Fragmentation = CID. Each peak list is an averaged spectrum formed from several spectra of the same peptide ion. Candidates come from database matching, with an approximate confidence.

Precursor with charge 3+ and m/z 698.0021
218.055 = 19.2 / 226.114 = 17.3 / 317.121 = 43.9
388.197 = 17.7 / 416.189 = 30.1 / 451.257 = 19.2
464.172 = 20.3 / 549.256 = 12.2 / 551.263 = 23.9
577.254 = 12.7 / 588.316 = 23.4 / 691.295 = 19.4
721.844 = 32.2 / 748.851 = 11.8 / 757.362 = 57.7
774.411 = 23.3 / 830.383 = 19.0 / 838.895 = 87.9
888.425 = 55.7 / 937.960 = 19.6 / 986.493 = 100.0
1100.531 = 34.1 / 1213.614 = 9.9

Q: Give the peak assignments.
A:
218.055: b2
317.121: b3
388.197: a4
416.189: b4
451.257: y3
464.172: int(YAND)
588.316: y4
721.844: y12++
748.851: y13-NH3++
757.362: y13++
774.411: y6
830.383: y14-NH3++
838.895: y14++
888.425: y15++
937.960: y16++
986.493: y8
1100.531: y9
1213.614: y10

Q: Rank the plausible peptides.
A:
1. GC[+57.0215]VVYANDLNPDSVHYLR (99%)